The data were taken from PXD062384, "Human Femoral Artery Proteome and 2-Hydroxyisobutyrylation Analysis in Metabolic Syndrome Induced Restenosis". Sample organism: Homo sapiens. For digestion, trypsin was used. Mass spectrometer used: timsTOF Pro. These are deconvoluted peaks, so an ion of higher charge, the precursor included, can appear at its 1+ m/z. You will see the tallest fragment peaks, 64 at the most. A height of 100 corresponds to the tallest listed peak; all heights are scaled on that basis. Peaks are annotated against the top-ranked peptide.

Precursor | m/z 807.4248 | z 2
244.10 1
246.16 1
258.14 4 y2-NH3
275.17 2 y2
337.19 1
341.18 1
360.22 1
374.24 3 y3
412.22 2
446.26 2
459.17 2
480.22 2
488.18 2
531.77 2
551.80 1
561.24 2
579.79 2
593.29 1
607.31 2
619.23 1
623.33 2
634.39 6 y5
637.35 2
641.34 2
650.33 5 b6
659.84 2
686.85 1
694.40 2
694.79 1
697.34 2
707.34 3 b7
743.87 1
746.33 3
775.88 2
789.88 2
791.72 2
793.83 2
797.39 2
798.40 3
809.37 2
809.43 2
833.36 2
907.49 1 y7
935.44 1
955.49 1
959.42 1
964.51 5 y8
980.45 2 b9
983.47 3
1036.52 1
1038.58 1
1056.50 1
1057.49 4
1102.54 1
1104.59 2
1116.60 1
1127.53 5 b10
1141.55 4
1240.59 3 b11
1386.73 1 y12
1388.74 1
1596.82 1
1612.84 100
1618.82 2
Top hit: VQDLGHGC[Carbamidomethyl]IFLVQK (prob. 99%)
PTMs: carbamidomethylation on C8
Formula: C72H116N20O20S
Calculated monoisotopic mass: 1612.8395 Da
Error: -2.8 ppm
Cleavages seen: 7 of 13
From protein: Talin-2 (TLN2, Q9Y4G6)
Organism: Homo sapiens
Neutral mass: 1612.835 Da